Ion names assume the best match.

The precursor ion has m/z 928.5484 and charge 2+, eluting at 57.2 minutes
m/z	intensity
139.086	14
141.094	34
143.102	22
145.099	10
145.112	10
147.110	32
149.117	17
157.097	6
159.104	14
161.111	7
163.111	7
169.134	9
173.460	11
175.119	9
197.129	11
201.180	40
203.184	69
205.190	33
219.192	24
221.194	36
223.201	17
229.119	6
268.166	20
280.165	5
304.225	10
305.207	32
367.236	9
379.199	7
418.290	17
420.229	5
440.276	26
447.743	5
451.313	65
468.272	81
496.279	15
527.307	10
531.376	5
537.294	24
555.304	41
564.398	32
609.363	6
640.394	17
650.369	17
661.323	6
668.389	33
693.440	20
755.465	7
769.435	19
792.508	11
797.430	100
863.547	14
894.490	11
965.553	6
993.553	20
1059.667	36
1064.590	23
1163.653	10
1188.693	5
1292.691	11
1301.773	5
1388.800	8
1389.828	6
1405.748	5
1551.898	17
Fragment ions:
| m/z | ion |
|---|---|
| 797.430 | b4 |
| 468.272 | b1 |
| 451.313 | y1 |
| 555.304 | b2 |
| 1059.667 | y7 |
| 668.389 | b3 |
| 564.398 | y2 |
| 440.276 | a1 |
| 537.294 | b2-18 |
| 1064.590 | b7 |
| 268.166 | internal-PVA |
| 693.440 | y3 |
| 993.553 | b6 |
| 769.435 | a4 |
| 640.394 | a3 |
| 650.369 | b3-18 |
| 863.547 | y5 |
| 1292.691 | b9 |
| 894.490 | b5 |
| 197.129 | internal-PV |
| 792.508 | y4 |
| 1163.653 | b8 |
| 527.307 | a2 |
| 169.134 | internal-PV-28 |
| 1388.800 | y10 |
| 965.553 | a6 |
| 1301.773 | y9 |
| 1188.693 | y8 |
Best match: [iTRAQ8plex]-YSLEPVAVELK[iTRAQ8plex]
Reliability: 99%
Close rivals: none close
Mods: an iTRAQ 8-plex tag on the N-terminus and an iTRAQ 8-plex tag on K11 | Chemical formula: C72[13C]14H142N18[15N]2O24 | Calculated mass: 1855.0916 Da | Error: -5.0 ppm | Backbone bonds with an ion: 10 of 10 | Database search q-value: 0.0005 | Precursor neutral mass: 1855.082 Da | Order not shown by the fragments: none

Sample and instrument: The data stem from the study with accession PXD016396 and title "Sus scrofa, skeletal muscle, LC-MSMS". Species of origin: Sus scrofa domesticus. Protease: trypsin. Fragmentation by HCD; spectra measured on Orbitrap Fusion.